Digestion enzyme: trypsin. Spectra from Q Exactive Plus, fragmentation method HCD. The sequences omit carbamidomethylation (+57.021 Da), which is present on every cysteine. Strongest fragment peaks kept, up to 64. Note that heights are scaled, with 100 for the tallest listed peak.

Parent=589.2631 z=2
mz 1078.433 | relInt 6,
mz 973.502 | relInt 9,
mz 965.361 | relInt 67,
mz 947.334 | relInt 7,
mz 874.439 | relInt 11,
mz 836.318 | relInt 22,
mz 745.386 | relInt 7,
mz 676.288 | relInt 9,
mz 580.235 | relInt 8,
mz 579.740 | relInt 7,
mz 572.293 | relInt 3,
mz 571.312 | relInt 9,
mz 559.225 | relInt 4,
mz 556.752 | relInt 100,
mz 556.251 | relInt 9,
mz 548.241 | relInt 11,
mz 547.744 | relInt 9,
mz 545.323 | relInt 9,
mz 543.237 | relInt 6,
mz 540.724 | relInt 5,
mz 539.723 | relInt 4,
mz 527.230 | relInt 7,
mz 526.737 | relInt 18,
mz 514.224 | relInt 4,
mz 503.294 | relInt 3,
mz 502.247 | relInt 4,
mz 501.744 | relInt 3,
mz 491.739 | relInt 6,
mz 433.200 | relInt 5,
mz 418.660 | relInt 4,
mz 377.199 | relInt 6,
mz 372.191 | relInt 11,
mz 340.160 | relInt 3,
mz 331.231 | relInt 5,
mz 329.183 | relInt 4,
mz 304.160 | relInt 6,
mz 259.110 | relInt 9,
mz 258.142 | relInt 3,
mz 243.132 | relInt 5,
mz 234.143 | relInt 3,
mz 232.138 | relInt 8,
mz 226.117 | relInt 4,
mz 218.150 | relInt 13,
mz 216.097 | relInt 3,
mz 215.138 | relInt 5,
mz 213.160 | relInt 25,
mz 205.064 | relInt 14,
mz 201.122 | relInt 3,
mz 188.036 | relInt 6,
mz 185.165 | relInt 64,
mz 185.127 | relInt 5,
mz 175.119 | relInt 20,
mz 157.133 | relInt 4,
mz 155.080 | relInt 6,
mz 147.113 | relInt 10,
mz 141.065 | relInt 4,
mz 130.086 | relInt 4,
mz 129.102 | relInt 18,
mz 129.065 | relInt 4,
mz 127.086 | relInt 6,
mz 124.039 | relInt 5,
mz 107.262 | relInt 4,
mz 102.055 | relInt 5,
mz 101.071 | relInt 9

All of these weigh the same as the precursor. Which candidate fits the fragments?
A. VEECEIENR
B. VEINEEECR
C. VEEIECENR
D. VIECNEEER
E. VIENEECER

(D)

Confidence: 0.99
Fragment annotation: y7+ = 965.361 | a2+ = 185.165 | b2+ = 213.160 | y6+ = 836.318 | y1+ = 175.119 | y5+ = 676.288 | y7-H2O+ = 947.334 | y2+ = 304.160 | y8+ = 1078.433 | y3+ = 433.200 | imm E = 102.055 | y6++ = 418.660 | y8++ = 539.723